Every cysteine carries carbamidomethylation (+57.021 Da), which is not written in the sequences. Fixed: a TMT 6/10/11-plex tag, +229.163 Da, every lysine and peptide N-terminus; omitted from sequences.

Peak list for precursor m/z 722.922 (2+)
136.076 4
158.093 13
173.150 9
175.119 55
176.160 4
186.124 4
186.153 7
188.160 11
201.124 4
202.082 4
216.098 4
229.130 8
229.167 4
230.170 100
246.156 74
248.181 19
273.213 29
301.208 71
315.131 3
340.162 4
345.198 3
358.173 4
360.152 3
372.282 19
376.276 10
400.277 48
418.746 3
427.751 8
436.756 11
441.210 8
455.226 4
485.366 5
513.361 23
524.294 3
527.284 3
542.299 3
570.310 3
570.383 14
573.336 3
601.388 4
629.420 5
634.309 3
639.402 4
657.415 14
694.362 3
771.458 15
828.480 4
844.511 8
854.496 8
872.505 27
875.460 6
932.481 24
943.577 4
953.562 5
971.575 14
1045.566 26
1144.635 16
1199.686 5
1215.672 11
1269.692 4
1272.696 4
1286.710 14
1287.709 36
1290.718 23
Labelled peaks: {"y1 +R": 175.12, "y2 +A": 246.16, "y5 +VVE": 573.34, "y8 +SNT": 875.46, "y9 +G": 932.48, "y10 +I": 1045.57, "y11 +V": 1144.64, "b1 +A": 301.21, "b2 +V": 400.28, "b3 +I": 513.36, "b4 +G": 570.38, "b5 +S": 657.42, "b6 +N": 771.46, "b7 +T": 872.51, "b8 +V": 971.58, "b10 +VE": 1199.69, "y1-NH3": 158.09, "y2-NH3": 229.13, "y3-NH3": 358.17, "b5-H2O": 639.40, "b7-H2O": 854.50, "b8-H2O": 953.56, "a1": 273.21, "a2": 372.28, "a3": 485.37, "a5": 629.42, "a7": 844.51, "a8": 943.58, "internal TV": 201.12, "internal SN": 202.08, "internal NT": 216.10, "internal GSNT": 360.15, "whole tag": 230.17}
Suggested sequence: AVIGSNTVVEAR
Reliability: near certain
Modifications: only the fixed ones; Elemental formula: C59[13C]4H110N17[15N]O20; Calculated monoisotopic mass: 1443.8248 Da; Share of listed intensity explained: 74%; Backbone bonds with an ion: 10 of 11; Protein match: Septin-4 (Septin4, P28661)

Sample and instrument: Source species: Mus musculus. The sample: material: spinal cord, Triton X-100 insoluble fraction; extract: 0.5% Triton X-100 insoluble fraction. The proteins underwent trypsin digestion. For these measurements the instrument was Orbitrap Fusion Lumos.